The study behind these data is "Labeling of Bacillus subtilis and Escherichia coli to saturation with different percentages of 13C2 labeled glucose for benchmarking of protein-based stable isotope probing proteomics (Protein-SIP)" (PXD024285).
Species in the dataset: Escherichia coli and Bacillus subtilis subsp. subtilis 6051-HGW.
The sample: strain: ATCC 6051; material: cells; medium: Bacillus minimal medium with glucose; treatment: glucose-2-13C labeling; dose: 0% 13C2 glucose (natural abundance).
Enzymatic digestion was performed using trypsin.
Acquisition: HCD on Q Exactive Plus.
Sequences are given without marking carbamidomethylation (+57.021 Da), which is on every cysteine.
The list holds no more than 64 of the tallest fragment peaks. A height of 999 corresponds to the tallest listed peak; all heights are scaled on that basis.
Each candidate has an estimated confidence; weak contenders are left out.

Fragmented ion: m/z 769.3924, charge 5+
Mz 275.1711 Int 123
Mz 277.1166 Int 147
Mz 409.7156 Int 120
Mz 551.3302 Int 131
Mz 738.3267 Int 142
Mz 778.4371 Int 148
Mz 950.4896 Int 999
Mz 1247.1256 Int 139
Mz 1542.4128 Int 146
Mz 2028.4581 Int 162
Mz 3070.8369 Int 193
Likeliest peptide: DLFETVLNVEKPKHELTIEEADNDLDGLNYLAGK
Reliability: 60%
Not ruled out: none
Precursor neutral mass: 3841.926 Da
Marked peaks:
275.1711: y3 +AGK
778.4371: y7
950.4896: y9 +DG
277.1166: internal FE